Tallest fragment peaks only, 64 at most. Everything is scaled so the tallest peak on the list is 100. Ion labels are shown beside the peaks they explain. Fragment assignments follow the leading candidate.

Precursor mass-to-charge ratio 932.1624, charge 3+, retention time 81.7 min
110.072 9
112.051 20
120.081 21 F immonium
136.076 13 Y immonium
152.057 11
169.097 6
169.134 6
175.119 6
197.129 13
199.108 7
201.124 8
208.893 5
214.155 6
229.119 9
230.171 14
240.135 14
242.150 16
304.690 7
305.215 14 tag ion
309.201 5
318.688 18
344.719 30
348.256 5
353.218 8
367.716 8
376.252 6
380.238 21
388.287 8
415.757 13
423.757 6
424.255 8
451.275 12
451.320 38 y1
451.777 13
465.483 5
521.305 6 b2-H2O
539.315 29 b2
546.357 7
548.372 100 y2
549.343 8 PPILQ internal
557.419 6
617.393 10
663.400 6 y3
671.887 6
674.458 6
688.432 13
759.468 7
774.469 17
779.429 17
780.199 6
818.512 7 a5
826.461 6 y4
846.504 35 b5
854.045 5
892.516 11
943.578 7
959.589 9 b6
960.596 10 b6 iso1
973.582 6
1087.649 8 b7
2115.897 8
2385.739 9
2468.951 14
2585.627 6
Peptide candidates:
- (tmtpro)-FSPPILQLDEVDFYYDPK(tmtpro) - 90%
Modifications: a TMTpro tag on the N-terminus and a TMTpro tag on K18 | Chemical formula: C121[13C]14H198N22[15N]4O37 | Matched intensity: 39% | Cleavages seen: 8 of 17 | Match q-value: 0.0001 | Source protein: ATP-binding cassette sub-family F member 3 (ABCF3, Q9NUQ8) | Location: 487-504 | Species: Homo sapiens

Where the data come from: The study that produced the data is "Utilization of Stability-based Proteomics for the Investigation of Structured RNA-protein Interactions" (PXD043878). The sample material stems from Homo sapiens. Conditions of this sample: strain: LNCaP; material: nuclear lysate. Proteins were proteolysed with trypsin. The fragmentation method was HCD, and the measurements were made on Orbitrap Exploris 480.